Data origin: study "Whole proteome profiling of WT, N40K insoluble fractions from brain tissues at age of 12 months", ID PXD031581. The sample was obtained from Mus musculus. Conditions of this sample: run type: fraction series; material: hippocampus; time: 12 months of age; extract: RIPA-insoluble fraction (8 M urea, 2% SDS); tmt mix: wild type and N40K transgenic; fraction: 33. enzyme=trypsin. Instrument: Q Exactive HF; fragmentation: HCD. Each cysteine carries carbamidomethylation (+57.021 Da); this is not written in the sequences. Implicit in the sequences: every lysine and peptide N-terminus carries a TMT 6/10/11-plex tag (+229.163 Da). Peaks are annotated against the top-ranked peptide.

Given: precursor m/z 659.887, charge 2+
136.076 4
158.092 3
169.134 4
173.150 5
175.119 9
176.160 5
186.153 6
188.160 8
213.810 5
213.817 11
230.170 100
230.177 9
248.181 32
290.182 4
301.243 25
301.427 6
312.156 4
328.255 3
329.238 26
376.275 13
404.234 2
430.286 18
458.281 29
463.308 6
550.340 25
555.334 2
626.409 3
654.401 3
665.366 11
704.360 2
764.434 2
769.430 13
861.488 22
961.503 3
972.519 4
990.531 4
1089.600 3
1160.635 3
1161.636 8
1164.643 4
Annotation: 230.170 = tag ion, 301.243 = a1+, 312.156 = PVD internal, 329.238 = b1+, 376.275 = y1+, 430.286 = a2+, 458.281 = b2+, 463.308 = y2+, 550.340 = y3+, 555.334 = b3+, 626.409 = a4+, 654.401 = b4+, 665.366 = y4+, 764.434 = y5+, 769.430 = b5+, 861.488 = y6+, 972.519 = y7-H2O+, 990.531 = y7+
Suggested sequence: VEPVDSSK
Probability correct: 99%
Chemical formula: C52[13C]8H101N11[15N]2O19 | Theoretical neutral mass: 1317.7546 Da | Intensity explained: 69% | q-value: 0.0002 | Observed mass: 1317.759 Da